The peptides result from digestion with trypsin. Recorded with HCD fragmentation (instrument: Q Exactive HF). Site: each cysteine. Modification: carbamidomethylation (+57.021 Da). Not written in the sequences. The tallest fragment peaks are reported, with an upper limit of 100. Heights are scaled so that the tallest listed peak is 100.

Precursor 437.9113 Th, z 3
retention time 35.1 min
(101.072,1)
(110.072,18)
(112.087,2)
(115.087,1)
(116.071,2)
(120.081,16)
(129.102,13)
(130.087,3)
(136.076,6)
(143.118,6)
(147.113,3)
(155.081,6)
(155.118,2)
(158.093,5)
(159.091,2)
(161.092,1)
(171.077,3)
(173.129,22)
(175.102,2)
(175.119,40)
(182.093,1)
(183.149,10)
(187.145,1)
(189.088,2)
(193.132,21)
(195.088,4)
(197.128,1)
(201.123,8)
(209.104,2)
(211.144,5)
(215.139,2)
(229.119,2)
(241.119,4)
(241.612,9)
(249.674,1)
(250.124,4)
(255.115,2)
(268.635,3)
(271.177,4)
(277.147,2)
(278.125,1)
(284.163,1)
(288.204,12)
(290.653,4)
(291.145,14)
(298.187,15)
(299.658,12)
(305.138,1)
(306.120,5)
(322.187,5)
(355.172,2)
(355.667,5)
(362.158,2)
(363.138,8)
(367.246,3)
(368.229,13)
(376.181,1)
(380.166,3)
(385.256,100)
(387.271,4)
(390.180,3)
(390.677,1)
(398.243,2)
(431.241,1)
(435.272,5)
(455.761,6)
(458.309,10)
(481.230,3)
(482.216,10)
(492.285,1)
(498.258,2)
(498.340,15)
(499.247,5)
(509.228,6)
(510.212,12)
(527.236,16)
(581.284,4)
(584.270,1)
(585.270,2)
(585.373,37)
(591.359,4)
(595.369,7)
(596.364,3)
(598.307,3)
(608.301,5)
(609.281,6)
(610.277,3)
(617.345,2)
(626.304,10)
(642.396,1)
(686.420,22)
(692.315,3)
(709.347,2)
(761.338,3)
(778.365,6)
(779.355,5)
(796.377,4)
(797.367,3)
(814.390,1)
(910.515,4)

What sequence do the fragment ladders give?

The uncharged mass of the precursor at m/z 437.9113 (3+) is 1310.712 Da.

Take water plus a proton (19.018) as the start and read the y series from the C-terminus:
y1 175.119: +156.101 = R
y2 288.204: +113.085 = L/I
y3 385.256: +97.052 = P
y4 498.340: +113.084 = L/I
y5 585.373: +87.033 = S
y6 686.420: +101.047 = T
From the end of the y ladder to the whole peptide (MH+): 625.30 = a gap, left open

From a start of one proton (1.007), the b ions read from the N-terminal end:
b 380.166: +379.159 = a gap, left open
b 527.236: +147.070 = F
b 626.304: +99.068 = V
b 814.390: +188.086 = a gap that fits S + T (order open)

Combined: [379.159]FVTSLPLR. These steps give only the mass of each gap. I and L are not distinguished.

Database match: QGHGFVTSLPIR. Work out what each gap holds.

QGHG accounts for the 379.159 gap (calc. 379.160).
Calculated mass 1310.710 Da; observed 1310.712 Da.

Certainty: confident, 99%
Interpreted peaks: a1+ at 101.07, H immonium at 110.07, R-NH3 immonium at 112.09, F immonium at 120.08, a2+ at 158.09, int(TS-CO) at 161.09, int(TS-H2O) at 171.08, int(VT-CO) at 173.13, y1+ at 175.12, int(LP-CO) at 183.15, int(TS) at 189.09, y3++ at 193.13, int(GH) at 195.09, int(VT) at 201.12, int(LP) at 211.14, y4++ at 249.67, b5-H2O++ at 255.12, y2-NH3+ at 271.18, y2+ at 288.20, b3-H2O+ at 305.14, b3-NH3+ at 306.12, b7-H2O++ at 355.17, b7-NH3++ at 355.67, b4-H2O+ at 362.16, b4-NH3+ at 363.14, y3-H2O+ at 367.25, y3-NH3+ at 368.23, b4+ at 380.17, y3+ at 385.26, y4+ at 498.34, b5-H2O+ at 509.23, b5-NH3+ at 510.21, b5+ at 527.24, y5+ at 585.37, a6+ at 598.31, b6-NH3+ at 609.28, b6+ at 626.30, y6+ at 686.42, b7-H2O+ at 709.35, b8-H2O+ at 796.38, b8+ at 814.39